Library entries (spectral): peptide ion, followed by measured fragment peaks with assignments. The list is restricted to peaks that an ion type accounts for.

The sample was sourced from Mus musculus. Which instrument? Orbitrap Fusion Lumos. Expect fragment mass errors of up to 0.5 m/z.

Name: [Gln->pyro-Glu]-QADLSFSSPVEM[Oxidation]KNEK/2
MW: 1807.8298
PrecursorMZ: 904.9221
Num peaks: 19
129.09 31 y1-H2O
183.11 40 b2
276.07 20 y2
298.11 50 b3
383.23 61 a4
390.29 26 y3
411.17 38 b4
480.27 100 b5-H2O
498.25 69 b5
499.27 25 b5 13C
518.45 21 y4
665.37 43 y5
794.32 17 y6
990.47 79 y8
991.48 23 y8 13C
1077.50 35 y9
1164.59 26 y10
1165.47 15 y10 13C
1311.68 19 y11
Confidence: 0.99

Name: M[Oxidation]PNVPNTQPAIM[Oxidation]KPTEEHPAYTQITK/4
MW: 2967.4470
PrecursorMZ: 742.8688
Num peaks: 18
129.09 46 y1-H2O
181.12 21 y3++
230.18 24 y2-H2O
245.13 26 b2
248.16 21 y2
341.13 21 b3-H2O
359.14 31 b3
430.22 21 a4
458.22 53 b4
459.21 15 b4 13C
461.44 19 y8++
590.36 16 y5
669.32 29 b6
822.10 32 y14++
824.37 22 y7
921.50 100 y8
922.63 35 y8 13C
1058.60 16 y9
Confidence: 0.99